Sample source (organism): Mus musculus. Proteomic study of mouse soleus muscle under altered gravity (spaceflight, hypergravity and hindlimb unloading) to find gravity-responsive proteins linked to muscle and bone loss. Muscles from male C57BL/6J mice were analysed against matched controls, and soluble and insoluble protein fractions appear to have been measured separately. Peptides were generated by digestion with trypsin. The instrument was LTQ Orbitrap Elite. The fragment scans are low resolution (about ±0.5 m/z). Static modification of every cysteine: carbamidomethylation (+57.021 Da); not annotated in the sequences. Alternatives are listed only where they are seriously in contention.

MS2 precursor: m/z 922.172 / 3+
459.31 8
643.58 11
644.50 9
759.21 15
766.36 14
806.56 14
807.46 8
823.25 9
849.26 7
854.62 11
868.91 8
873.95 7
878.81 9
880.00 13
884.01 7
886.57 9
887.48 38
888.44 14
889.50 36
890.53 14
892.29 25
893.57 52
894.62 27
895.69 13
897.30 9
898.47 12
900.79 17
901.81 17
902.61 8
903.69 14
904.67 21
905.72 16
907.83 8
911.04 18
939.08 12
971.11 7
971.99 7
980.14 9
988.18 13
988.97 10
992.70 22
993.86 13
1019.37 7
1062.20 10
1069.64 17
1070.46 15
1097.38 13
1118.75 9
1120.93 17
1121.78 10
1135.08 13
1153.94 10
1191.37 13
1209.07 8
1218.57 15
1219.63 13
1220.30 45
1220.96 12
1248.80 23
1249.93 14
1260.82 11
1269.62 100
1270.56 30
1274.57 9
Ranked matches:
1. VKVGNEYVTKGQNVQQVSYAIGALAK, probability 99%
Mods: none | Formula: C123H202N34O38 | Matched intensity: 44% | Backbone bonds with an ion: 14 of 25 | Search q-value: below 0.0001 | From protein: Myosin-7 (Myh7, Q91Z83) | Organism: Mus musculus | Precursor neutral mass: 2763.494 Da
What each peak is: y5+ 459.31 | y7+ 643.58 | b14++ 759.21 | y8+ 806.56 | y8+ isotope 807.46 | b15++ 823.25 | b8+ or y25+++ 889.50 | y9+ 893.57 | y9+ isotope 894.62 | b18-H2O++ 971.11 | b18++ 980.14 | y19++ 988.18 | y10+ 992.70 | y10+ isotope 993.86 | y20++ 1069.64 | b20++ 1097.38 | b10+ 1118.75 | b21++ 1153.94 | y22++ 1191.37 | y12+ 1248.80 | y12+ isotope 1249.93 | y24++ 1269.62 | b24++ 1274.57